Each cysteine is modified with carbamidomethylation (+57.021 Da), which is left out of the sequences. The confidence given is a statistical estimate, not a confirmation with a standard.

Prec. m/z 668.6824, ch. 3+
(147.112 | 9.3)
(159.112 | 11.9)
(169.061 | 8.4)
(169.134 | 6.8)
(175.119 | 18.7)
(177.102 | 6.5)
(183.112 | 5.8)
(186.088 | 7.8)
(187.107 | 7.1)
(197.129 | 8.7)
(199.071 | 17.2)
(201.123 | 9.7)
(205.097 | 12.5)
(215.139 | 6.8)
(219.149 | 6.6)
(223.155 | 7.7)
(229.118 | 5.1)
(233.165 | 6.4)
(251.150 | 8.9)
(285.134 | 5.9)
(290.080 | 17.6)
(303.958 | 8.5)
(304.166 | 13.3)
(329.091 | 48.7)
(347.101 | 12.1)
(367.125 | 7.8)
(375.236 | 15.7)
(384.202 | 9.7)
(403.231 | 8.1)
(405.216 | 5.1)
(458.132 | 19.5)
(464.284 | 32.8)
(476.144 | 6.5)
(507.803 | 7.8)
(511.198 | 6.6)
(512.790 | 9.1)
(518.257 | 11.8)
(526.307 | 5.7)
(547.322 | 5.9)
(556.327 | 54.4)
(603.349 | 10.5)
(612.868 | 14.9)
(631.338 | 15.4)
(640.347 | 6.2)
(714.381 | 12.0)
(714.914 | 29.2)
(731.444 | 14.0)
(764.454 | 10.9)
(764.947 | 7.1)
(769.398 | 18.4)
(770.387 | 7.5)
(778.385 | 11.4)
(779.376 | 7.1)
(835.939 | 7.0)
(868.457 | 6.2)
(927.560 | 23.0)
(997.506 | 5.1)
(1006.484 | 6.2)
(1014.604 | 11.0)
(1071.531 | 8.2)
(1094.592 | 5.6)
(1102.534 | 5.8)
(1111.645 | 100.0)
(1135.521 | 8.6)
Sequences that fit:
1. EGCEVGFIPSPVKLDSLR via the M+1 peak (0.90)
Mods: only the fixed ones; Monoisotopic mass: 2002.0194 Da; Matched intensity: 63%; Observed mass: 2003.025 Da (M+1 peak); Stretches of unproven order: E1-C3, G6-F7, P11-V12, L14-D15, S16-L17
Identified fragments: {"1111.645": "y10", "556.327": "y10 2+", "329.091": "b3-H2O", "464.284": "y8 2+", "714.914": "y13 2+", "927.560": "y8", "458.132": "b4-H2O", "175.119": "y1", "290.080": "internal CE", "375.236": "y3", "612.868": "y11 2+", "731.444": "y6", "304.166": "internal VGF", "205.097": "internal GF", "347.101": "b3", "1014.604": "y9", "764.454": "y14 2+", "603.349": "y5", "201.123": "internal SL", "197.129": "internal PV", "169.061": "b2-H2O", "507.803": "y9 2+", "169.134": "internal PV-CO", "177.102": "internal GF-CO", "476.144": "b4", "547.322": "y10-H2O 2+", "183.112": "internal SL-H2O", "229.118": "internal EV"}

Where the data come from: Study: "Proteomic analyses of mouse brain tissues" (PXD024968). Source organism: Mus musculus. Digestion: trypsin. Spectra from Q Exactive HF, fragmentation method HCD.